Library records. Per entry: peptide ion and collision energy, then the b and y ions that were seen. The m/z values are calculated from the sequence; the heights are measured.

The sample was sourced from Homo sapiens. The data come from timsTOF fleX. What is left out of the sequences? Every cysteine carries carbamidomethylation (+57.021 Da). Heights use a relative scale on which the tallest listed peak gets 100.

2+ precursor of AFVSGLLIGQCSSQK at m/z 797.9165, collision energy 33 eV
219.113 | 44 b2
275.171 | 6 y2
318.181 | 44 b3
362.203 | 50 y3
405.213 | 26 b4
449.235 | 53 y4
462.235 | 20 b5
575.319 | 41 b6
609.266 | 68 y5
688.403 | 41 b7
737.325 | 21 y6
794.346 | 100 y7
801.487 | 44 b8
858.508 | 28 b9
907.430 | 21 y8
1020.514 | 32 y9
1133.598 | 48 y10
1146.598 | 14 b11
1190.620 | 54 y11
1233.630 | 21 b12
1277.652 | 6 y12

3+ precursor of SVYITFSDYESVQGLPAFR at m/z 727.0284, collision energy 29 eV
322.187 | 36 y2
350.171 | 42 b3
393.224 | 52 y3
463.255 | 28 b4
490.277 | 84 y4
564.303 | 100 b5
603.361 | 51 y5
660.383 | 31 y6
788.441 | 64 y7
887.510 | 37 y8
915.457 | 38 y16^2+
974.542 | 68 y9
996.989 | 55 y17^2+

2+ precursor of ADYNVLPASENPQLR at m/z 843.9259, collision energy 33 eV
350.135 | 43 b3
464.178 | 43 b4
513.314 | 32 y4
563.246 | 66 b5
627.357 | 5 y5
676.330 | 100 b6
773.383 | 37 b7
843.432 | 34 y7
844.420 | 63 b8
914.469 | 38 y8
931.452 | 12 b9
1011.522 | 87 y9
1060.495 | 26 b10
1124.606 | 40 y10
1174.537 | 13 b11
1223.674 | 42 y11

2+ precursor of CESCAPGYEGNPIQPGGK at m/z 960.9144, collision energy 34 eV
358.208 | 68 y4
377.113 | 100 b3
486.267 | 76 y5
537.143 | 97 b4
608.180 | 80 b5
696.404 | 76 y7
867.468 | 70 y9
925.318 | 93 b8
996.511 | 70 y10
1054.360 | 63 b9
1225.425 | 66 b11
1313.648 | 37 y13
1384.686 | 80 y14
1544.716 | 65 y15
1631.748 | 13 y16

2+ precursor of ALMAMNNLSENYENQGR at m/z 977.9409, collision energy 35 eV
360.199 | 100 y3
387.206 | 85 b4
474.242 | 76 y4
518.247 | 60 b5
603.284 | 74 y5
632.289 | 26 b6
746.332 | 90 b7
766.348 | 53 y6
859.416 | 27 b8
880.391 | 41 y7
946.448 | 29 b9
1009.433 | 45 y8
1075.491 | 44 b10
1096.465 | 51 y9
1189.534 | 22 b11
1323.592 | 48 y11
1437.635 | 29 y12
1481.640 | 23 b13
1595.683 | 46 b14

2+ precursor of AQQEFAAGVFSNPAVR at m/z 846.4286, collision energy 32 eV
328.162 | 70 b3
442.277 | 100 y4
457.204 | 30 b4
556.320 | 47 y5
604.273 | 62 b5
643.352 | 36 y6
675.310 | 99 b6
746.347 | 53 b7
790.421 | 41 y7
803.368 | 25 b8
889.489 | 62 y8
902.437 | 86 b9
946.510 | 47 y9
1017.548 | 63 y10
1049.505 | 31 b10
1088.585 | 70 y11
1136.537 | 26 b11
1235.653 | 97 y12
1250.580 | 19 b12
1492.754 | 43 y14
1517.738 | 33 b15

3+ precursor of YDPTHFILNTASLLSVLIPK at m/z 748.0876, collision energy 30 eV
244.166 | 100 y2
357.250 | 46 y3
470.334 | 40 y4
569.402 | 99 y5
601.796 | 99 b10^2+
637.314 | 82 b11^2+
656.434 | 48 y6
680.830 | 64 b12^2+
769.518 | 72 y7
793.914 | 64 b14^2+
969.634 | 11 y9
1040.096 | 66 y19^2+
1101.536 | 26 b9

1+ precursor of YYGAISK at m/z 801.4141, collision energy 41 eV
234.145 | 25 y2
327.134 | 39 b2
347.229 | 18 y3
455.193 | 100 b4
568.277 | 55 b5
655.309 | 26 b6

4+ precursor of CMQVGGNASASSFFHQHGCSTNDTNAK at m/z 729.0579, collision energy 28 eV
292.078 | 39 b2
420.137 | 100 b3
433.241 | 52 y4
519.205 | 48 b4
534.225 | 52 y10^2+
548.267 | 36 y5
576.227 | 52 b5
633.248 | 36 b6
735.313 | 39 y13^2+
763.358 | 14 y7
808.847 | 34 y14^2+
850.390 | 54 y8
855.362 | 44 b16^2+
923.891 | 32 b17^2+
925.897 | 9 y16^2+
969.413 | 41 y17^2+
1004.932 | 88 y18^2+
1048.448 | 44 y19^2+
1063.430 | 40 b11
1247.544 | 28 y24^2+

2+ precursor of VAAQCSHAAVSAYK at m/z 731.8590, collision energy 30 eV
310.176 | 100 y2
370.208 | 23 b4
381.213 | 37 y3
468.245 | 27 y4
709.388 | 37 y7
825.367 | 28 b8
846.447 | 21 y8
896.404 | 29 b9
933.479 | 21 y9
995.473 | 36 b10
1093.510 | 26 y10
1153.542 | 21 b12
1221.568 | 22 y11

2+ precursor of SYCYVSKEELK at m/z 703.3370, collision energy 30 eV
389.239 | 45 y3
411.133 | 56 b3
518.282 | 47 y4
574.197 | 48 b4
646.377 | 36 y5
733.409 | 42 y6
832.477 | 58 y7
995.541 | 100 y8
1146.477 | 76 b9
1155.571 | 7 y9